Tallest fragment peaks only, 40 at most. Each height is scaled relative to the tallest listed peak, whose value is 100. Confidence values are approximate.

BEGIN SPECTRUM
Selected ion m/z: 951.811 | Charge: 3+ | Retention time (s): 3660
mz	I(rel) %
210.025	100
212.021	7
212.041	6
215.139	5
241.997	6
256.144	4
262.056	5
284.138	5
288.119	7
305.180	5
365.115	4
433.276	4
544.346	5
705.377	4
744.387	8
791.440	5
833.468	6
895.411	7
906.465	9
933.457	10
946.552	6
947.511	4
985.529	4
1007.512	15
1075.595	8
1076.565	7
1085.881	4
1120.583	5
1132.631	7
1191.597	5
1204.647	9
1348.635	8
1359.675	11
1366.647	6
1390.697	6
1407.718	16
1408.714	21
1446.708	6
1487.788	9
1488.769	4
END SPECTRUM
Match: ELQTPAKEN[Ammonia-loss]GEVSPWEELSEALSAKK (very low)
Precursor neutral mass: 2852.411 Da
What each peak is:
ion	m/z
a2	215.139
SEA internal	288.119
y4	433.276
y13++	744.387
y8	833.468
y9	946.552
y10	1075.595
y22++	1191.597
y11	1204.647
b13-H2O	1348.635
b13	1366.647
y12	1390.697
y13	1487.788

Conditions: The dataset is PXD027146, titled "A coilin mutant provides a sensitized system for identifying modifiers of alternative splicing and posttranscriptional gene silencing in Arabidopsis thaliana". Origin (species): Arabidopsis thaliana. For digestion, trypsin was used. Instrument: Q Exactive (fragmentation by HCD).